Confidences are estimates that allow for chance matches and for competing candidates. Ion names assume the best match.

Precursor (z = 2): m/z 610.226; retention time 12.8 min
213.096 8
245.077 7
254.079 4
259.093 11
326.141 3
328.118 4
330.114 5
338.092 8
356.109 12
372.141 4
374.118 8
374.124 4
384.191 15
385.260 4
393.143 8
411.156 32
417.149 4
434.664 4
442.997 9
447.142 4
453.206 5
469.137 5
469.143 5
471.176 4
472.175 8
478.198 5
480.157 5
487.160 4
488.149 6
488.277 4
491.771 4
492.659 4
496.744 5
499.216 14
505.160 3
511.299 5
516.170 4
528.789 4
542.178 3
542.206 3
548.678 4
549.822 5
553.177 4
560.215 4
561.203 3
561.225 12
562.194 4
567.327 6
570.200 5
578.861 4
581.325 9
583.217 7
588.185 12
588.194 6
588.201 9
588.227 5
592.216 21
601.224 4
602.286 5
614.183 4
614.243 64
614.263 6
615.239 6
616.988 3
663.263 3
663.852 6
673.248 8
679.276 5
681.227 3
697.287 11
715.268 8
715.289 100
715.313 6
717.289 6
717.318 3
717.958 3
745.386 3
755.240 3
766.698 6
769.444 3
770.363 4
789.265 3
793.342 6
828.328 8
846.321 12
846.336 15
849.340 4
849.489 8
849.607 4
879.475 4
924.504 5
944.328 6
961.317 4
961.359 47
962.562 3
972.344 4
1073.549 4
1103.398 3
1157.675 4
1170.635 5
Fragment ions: 384.191 y(3); 499.216 y(4); 614.243 y(5); 715.289 y(6); 846.336 y(7); 961.359 y(8); 259.093 b(2); 374.118 b(3); 505.160 b(4); 697.287 y(6)-H2O; 828.328 y(7)-H2O; 472.175 y(8)-H2O 2+; 356.109 b(3)-H2O; 588.194 b(5)-H2O; 601.224 precursor-H2O 2+; 245.077 int. ED
Best hit: EEDMTDDLDH
Reliability: very high, 99%
Formula: C47H70N12O24S; Calculated monoisotopic mass: 1218.4347 Da; Share of listed intensity explained: 42%; Bonds covered: 6 of 9; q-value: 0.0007; Source protein: Glycine N-acyltransferase-like protein Keg1 (Keg1, Q9DCY0); Position in protein: 61-70; Organism: Mus musculus; Order not shown by the fragments: L8-H10

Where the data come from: Sample from Mus musculus. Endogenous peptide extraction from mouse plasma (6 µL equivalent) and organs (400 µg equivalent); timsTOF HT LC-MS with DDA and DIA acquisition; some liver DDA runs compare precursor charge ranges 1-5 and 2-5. Digestion enzyme: none used. Data were collected on timsTOF HT.